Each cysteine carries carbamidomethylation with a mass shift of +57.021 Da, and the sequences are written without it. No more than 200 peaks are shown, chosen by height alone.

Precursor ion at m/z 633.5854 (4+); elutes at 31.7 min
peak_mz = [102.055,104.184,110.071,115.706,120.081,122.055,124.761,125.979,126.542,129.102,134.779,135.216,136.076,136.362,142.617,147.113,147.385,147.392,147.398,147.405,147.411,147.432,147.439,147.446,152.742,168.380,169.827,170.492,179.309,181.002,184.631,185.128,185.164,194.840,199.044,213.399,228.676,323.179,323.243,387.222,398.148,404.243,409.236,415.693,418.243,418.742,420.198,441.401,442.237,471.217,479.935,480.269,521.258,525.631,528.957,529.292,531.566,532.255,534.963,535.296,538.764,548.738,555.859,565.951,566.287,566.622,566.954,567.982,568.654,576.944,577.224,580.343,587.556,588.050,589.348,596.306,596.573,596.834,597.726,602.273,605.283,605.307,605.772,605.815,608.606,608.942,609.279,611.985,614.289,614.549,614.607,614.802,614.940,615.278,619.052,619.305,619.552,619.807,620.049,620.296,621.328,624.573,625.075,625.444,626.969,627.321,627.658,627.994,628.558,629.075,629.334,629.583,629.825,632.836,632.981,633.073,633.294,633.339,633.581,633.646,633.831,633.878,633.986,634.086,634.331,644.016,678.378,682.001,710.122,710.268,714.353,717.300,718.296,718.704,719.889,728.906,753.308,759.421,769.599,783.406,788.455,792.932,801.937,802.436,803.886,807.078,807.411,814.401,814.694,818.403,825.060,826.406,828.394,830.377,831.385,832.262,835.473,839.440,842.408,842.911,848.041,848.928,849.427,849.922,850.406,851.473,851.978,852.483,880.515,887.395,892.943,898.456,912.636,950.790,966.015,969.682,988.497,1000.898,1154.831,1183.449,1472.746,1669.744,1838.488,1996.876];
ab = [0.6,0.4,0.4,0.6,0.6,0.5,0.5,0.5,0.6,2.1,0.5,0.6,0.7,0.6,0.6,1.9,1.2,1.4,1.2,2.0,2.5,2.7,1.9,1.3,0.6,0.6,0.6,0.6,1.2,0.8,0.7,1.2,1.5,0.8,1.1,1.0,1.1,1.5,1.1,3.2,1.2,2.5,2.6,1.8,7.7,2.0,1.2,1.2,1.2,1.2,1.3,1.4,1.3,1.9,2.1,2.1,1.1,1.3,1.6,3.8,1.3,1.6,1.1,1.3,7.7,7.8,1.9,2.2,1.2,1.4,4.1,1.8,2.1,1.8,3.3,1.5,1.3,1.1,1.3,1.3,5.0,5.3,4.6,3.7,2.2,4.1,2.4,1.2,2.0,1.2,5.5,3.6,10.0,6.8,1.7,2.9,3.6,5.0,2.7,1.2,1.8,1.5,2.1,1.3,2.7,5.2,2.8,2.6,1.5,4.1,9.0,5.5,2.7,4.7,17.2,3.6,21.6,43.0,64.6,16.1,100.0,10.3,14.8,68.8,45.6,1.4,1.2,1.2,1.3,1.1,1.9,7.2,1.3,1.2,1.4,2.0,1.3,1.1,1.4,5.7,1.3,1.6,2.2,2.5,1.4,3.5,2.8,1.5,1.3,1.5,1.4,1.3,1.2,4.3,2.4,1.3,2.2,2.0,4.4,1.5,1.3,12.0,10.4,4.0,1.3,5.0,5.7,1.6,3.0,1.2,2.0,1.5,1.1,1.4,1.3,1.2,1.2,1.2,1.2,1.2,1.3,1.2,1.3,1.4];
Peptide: LAGHQKTVPTAHLTFVIDCTHGK
Probability: 90%
Mods: only the fixed ones
Chemical formula: C112H179N33O32S
Calculated mass: 2530.3115 Da
Precursor mass error: +0.4 ppm
Cleavages seen: 12 of 22
Neutral mass: 2530.312 Da
Stretches of unproven order: L1-A2, G3-T7, P9-A11, L13-T14, T20-G22
Matched peaks: 110.071 immonium H, 120.081 immonium F, 129.102 y1-H2O, 147.113 y1, 185.128 b2, 323.179 y3-H2O, 409.236 b8-H2O²⁺, 415.693 y7²⁺, 418.243 b8²⁺, 418.742 b8²⁺ iso1, 442.237 y4, 534.963 b15³⁺, 538.764 y9²⁺, 566.287 y15³⁺, 566.622 y15³⁺ iso1, 566.954 y15³⁺ iso2, 567.982 b16³⁺, 587.556 y21⁴⁺, 602.273 y5, 621.328 b12²⁺, 629.075 prec-H2O⁴⁺, 629.334 prec-NH3⁴⁺, 629.583 prec-NH3⁴⁺ iso1, 633.581 prec⁴⁺, 633.831 prec⁴⁺ iso1, 634.086 prec⁴⁺ iso2, 634.331 prec⁴⁺ iso3, 644.016 b18³⁺, 714.353 y12²⁺, 717.300 y6, 719.889 b14-NH3²⁺, 792.932 b15-H2O²⁺, 801.937 b15²⁺, 802.436 b15²⁺ iso1, 830.377 y7, 831.385 y7 iso1, 835.473 b8, 848.928 y15²⁺, 849.427 y15²⁺ iso1, 849.922 y15²⁺ iso2, 851.473 b16²⁺, 851.978 b16²⁺ iso1, 852.483 b16²⁺ iso2, 898.456 y16²⁺

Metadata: The sample: run type: standard. Fragmentation was carried out by HCD. Source: synthetic peptides.